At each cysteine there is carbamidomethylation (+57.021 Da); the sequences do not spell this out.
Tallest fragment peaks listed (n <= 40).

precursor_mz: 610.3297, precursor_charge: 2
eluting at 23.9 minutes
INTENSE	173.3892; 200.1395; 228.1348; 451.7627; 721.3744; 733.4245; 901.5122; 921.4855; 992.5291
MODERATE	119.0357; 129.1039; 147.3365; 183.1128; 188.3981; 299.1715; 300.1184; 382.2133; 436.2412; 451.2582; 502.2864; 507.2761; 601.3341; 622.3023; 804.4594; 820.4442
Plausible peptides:
#1 NIATVVN[Deamidated]ATSTK (99%)
Monoisotopic mass: 1218.6456 Da; Share of listed intensity explained: 57%; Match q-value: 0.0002; Protein: Phage tail sheath protein (FEAC_28460, A0A0D8FR14); Protein's organism: Ferrimicrobium acidiphilum
What each peak is:
y10	992.5291
a2	200.1395
b2	228.1348
y7	721.3744
y9	921.4855
y6	622.3023
y5	507.2761
y8	820.4442
b3	299.1715
y4	436.2412
b4-18	382.2133
y1-18	129.1039

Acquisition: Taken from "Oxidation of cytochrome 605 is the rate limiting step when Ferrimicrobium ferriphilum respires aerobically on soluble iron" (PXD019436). Sample source (organism): Ferrimicrobium acidiphilum DSM 19497. The proteins were cleaved with trypsin. Mass spectrometer: Orbitrap Fusion. Fragmentation method: HCD.